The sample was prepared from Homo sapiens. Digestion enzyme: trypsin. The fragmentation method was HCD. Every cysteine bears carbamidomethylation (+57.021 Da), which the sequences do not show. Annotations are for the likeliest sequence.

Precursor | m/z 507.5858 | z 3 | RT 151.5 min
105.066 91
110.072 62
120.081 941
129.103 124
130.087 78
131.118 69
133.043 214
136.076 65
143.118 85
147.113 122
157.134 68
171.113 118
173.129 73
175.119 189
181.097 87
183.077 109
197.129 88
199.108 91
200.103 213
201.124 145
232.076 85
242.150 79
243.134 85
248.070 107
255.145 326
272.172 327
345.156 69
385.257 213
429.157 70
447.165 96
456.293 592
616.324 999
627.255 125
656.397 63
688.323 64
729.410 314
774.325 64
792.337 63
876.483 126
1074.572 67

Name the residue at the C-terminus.
R, arginine.

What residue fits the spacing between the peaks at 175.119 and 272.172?
Measured gap 97.053 versus residue mass 97.053: a match to proline (P).

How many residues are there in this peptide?
13 amino acid residues.

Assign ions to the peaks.
| m/z | ion |
|---|---|
| 175.119 | y1 +R |
| 272.172 | y2 +P |
| 385.257 | y3 +L |
| 456.293 | y4 +A |
| 616.324 | y5 +C |
| 729.410 | y6 +L |
| 876.483 | y7 +F |
| 1074.572 | y9 +PT |
| 200.103 | b2 +AQ |
| 447.165 | b4 +SC |
| 792.337 | b7 +PTF |
| 255.145 | y2-NH3 |
| 183.077 | b2-NH3 |
| 429.157 | b4-H2O |
| 627.255 | b6-H2O |
| 774.325 | b7-H2O |
| 171.113 | internal PT-CO |
| 181.097 | internal PT-H2O |
| 199.108 | internal PT |
| 232.076 | internal CA |
| 248.070 | internal SC |
| 120.081 | Imm-F |
| 133.043 | Imm-C(cam) |

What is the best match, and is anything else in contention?
AQSCPTFLCALPR - very strong, 99%

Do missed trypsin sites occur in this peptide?
It has none.

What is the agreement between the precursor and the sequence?
Against the calculated m/z of 507.5831, the error is +5.3 ppm.